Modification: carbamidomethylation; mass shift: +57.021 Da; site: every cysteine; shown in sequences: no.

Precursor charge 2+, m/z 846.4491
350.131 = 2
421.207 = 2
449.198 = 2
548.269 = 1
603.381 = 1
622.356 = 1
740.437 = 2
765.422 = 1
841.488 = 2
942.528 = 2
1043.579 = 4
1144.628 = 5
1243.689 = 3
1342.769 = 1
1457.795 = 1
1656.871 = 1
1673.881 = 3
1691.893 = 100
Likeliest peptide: YADVVTTTTHK(hib)TLR
Certainty: very likely
Theoretical neutral mass: 1690.8890 Da | Error: -3.2 ppm | Bonds covered: 9 of 13 | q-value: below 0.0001 | Protein: Serine hydroxymethyltransferase, mitochondrial (Shmt2, Q9CZN7) | Location: 270-283 | Order taken from the database: Y1-A2, K11-R14
Peak annotations: 603.381 (y4) | 740.437 (y5) | 841.488 (y6) | 942.528 (y7) | 1043.579 (y8) | 1144.628 (y9) | 1243.689 (y10) | 622.356 (y10^2+) | 1342.769 (y11) | 1457.795 (y12) | 350.131 (b3) | 449.198 (b4) | 548.269 (b5) | 421.207 (a4) | 1691.893 (parent)

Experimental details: Origin (species): Mus musculus. Sample details: material: kidney. The peptides come from proteins digested with trypsin. Source instrument: timsTOF Pro. Processing: isotope clusters collapsed and converted to charge 1; other peaks left as measured.